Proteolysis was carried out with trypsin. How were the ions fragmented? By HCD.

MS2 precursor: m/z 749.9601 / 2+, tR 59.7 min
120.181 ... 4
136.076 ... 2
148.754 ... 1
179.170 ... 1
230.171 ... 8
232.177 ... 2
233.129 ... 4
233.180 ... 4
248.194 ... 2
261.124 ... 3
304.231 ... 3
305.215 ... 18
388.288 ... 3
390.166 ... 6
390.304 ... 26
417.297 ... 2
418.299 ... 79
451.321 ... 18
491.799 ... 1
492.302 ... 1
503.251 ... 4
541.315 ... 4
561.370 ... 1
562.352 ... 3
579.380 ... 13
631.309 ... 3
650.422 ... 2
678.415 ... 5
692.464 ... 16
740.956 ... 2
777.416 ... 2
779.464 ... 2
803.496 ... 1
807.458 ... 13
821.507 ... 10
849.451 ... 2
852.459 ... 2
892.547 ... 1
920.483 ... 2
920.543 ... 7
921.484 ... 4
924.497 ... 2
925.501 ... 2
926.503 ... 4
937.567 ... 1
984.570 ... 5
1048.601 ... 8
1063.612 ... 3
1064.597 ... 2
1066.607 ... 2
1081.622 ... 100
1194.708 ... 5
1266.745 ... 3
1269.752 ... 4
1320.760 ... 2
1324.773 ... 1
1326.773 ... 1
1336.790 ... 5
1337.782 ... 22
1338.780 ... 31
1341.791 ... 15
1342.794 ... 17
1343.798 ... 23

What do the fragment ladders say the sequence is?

The precursor m/z of 749.9601 at charge 2+ translates to a neutral mass of 1497.906 Da.

Take water plus a proton (19.018) as the start and read the y series from the C-terminus:
y1 451.321: +432.303 = K(+304.21)
y2 579.380: +128.059 = Q
y3 692.464: +113.084 = L/I
y4 821.507: +129.043 = E
y5 984.570: +163.063 = Y
y6 1081.622: +97.052 = P
Gap from the last y ion to MH+: 417.29 = L/I with the terminal +304.21

b ladder as read from the N-terminus, with a proton (1.007) as the base:
b1 418.299: +417.292 = L/I with the terminal +304.21
b3 678.415: +260.116 = tentatively L/I + M(+15.99), or P + Y, order unknown
b4 807.458: +129.043 = E
b5 920.543: +113.085 = L/I
b6 1048.601: +128.058 = Q
Gap between the last b ion and the whole peptide (MH+, less water): 432.30 = K(+304.21)

The peptide assignment is [TMTpro]-LPYELQK[TMTpro], for which the calculated mass is 1497.905 Da. The masses do not tell L from I, so that choice is not read from the ladders.

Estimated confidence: 99%
Ions assigned: 136.076 imm. Y; 233.129 internal-PY-CO; 261.124 internal-PY; 305.215 intact tag; 390.166 internal-PYE; 390.304 a1; 418.299 b1; 451.321 y1; 503.251 internal-PYEL; 541.315 y6 2+; 561.370 y2-H2O; 562.352 y2-NH3; 579.380 y2; 631.309 internal-PYELQ; 650.422 a3; 678.415 b3; 692.464 y3; 740.956 prec-H2O 2+; 779.464 a4; 803.496 y4-H2O; 807.458 b4; 821.507 y4; 892.547 a5; 920.543 b5; 984.570 y5; 1048.601 b6; 1063.612 y6-H2O; 1064.597 y6-NH3; 1081.622 y6